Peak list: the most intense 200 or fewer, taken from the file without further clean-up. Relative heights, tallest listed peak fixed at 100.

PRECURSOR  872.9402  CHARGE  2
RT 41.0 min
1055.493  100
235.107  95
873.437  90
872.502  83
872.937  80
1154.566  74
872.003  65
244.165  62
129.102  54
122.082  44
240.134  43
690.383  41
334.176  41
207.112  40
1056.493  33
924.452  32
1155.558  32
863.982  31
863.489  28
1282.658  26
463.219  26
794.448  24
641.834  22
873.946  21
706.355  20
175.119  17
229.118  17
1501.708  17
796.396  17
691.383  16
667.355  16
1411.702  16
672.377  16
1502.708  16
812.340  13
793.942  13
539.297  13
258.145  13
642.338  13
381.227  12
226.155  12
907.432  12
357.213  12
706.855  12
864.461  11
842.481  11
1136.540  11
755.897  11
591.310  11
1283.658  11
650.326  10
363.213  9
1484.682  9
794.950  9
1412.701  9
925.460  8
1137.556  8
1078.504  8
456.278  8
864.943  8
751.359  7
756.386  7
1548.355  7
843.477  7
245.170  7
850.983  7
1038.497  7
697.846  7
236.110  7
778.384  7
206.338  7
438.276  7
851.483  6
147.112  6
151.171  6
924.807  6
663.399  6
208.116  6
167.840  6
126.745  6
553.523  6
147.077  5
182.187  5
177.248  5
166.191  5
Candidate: SFVEKVMQEQGTHPK
Confidence: very high
Alternative assignments: nothing close
PTMs: none
Formula: C76H121N21O24S
Calculated mass: 1743.8614 Da
Error: +2.5 ppm
Share of listed intensity explained: 71%
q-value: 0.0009
Protein's organism: Homo sapiens
Assigned peaks:
1055.493,y9
235.107,b2
873.437,precursor++ iso1
872.937,precursor++
1154.566,y10
244.165,y2
129.102,y1-H2O
240.134,internal EK-H2O
690.383,b6
334.176,b3
207.112,a2
1056.493,y9 iso1
924.452,y8
1282.658,y11
463.219,b4
641.834,y11++
873.946,precursor++ iso2
706.355,y12++
229.118,internal VE
1501.708,b13
796.396,y7
691.383,b6 iso1
667.355,y6
1411.702,y12
672.377,b6-H2O
1502.708,b13 iso1
539.297,y5
258.145,internal EK
642.338,y11++ iso1
381.227,y3
226.155,y2-H2O
907.432,y8-NH3
357.213,internal VEK
706.855,y12++ iso1
1136.540,y10-H2O
755.897,y13++
591.310,b5
1283.658,y11 iso1
650.326,y6-NH3
363.213,y3-H2O
1484.682,b13-NH3
1412.701,y12 iso1
925.460,y8 iso1
456.278,internal VEKV
751.359,b13++
245.170,y2 iso1
697.846,y12-NH3++
236.110,b2 iso1
778.384,y7-H2O
147.112,y1
208.116,a2 iso1

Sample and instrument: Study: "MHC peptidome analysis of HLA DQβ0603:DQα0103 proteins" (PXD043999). The sample was obtained from Homo sapiens. Experimental condition: material: EBV-transformed B cell line, HLA-DQ peptidome. Digestion: none; peptides measured without protease treatment. Note that the data were acquired on Q Exactive with HCD fragmentation.